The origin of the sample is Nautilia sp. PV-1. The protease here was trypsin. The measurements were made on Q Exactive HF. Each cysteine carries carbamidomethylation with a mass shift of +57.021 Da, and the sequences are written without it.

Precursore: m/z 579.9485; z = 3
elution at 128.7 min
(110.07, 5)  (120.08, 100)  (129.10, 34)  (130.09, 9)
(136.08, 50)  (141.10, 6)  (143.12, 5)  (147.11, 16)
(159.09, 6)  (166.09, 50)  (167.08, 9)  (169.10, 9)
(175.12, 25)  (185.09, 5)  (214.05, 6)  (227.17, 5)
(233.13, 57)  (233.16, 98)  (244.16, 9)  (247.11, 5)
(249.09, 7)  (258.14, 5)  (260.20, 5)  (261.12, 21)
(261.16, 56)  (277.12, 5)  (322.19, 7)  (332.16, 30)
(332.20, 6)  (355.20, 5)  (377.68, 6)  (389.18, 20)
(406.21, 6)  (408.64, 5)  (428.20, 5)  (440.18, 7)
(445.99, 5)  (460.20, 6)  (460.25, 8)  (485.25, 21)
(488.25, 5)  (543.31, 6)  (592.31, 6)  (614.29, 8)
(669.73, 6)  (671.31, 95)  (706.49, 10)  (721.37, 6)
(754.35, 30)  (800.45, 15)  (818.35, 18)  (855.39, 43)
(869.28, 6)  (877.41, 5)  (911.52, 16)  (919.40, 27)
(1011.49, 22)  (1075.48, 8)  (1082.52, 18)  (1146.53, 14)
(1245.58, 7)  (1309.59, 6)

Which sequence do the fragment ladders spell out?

A neutral mass of 1736.824 Da follows from the precursor at m/z 579.9485 with charge 3+.

Reading from the C-terminal end, the y series starts at water plus a proton (19.018):
y1 175.12: +156.10 = R
y2 322.19: +147.07 = F
y3 485.25: +163.06 = Y
y4 614.29: +129.04 = E
y5 671.31: +57.02 = G
y6 818.35: +147.04 = M(+15.99)
y7 919.40: +101.05 = T
y9 1075.48: +156.08 = a gap that fits G + V (order open)
y10 1146.53: +71.05 = A
y11 1309.59: +163.06 = Y
What is left from the last y ion to MH+: 428.24 = residues left unassigned

b series | from N-terminus | start H+ (1.007):
b2 261.16: +260.15 = a gap that fits F + L/I (order open)
b3 332.20: +71.04 = A
b5 592.31: +260.11 = a gap that fits L/I + M(+15.99), or P + Y (order open)

Across the two ladders, b 332.20 to the complement of y 1309.59: 97.05 = P

Together the steps give (260.15 Da)APYA(156.08 Da)TM[Oxidation]GEYFR, with each open stretch written as its mass.

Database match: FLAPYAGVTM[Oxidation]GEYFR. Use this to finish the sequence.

- FL: calculated 260.152, observed 260.15
- GV: calculated 156.090, observed 156.08
Its calculated mass is 1736.823 Da, and the precursor gives 1736.824.

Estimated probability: 99%
Interpreted peaks: {"120.08": "immonium F", "136.08": "immonium Y", "141.10": "int. AP-CO", "169.10": "int. AP", "175.12": "y1+", "233.13": "int. PY-CO", "233.16": "a2+", "249.09": "int. TM[Oxidation]", "258.14": "int. GVT", "261.12": "int. PY", "261.16": "b2+", "322.19": "y2+", "332.16": "int. APY", "332.20": "b3+", "389.18": "int. PYAG", "428.20": "y7-CH4SO++", "440.18": "int. EYF", "460.20": "y7++", "485.25": "y3+", "488.25": "int. PYAGV", "592.31": "b5+", "614.29": "y4+", "671.31": "y5+", "754.35": "y6-CH4SO+", "818.35": "y6+", "855.39": "y7-CH4SO+", "919.40": "y7+", "1011.49": "y9-CH4SO+", "1075.48": "y9+", "1082.52": "y10-CH4SO+", "1146.53": "y10+", "1245.58": "y11-CH4SO+", "1309.59": "y11+"}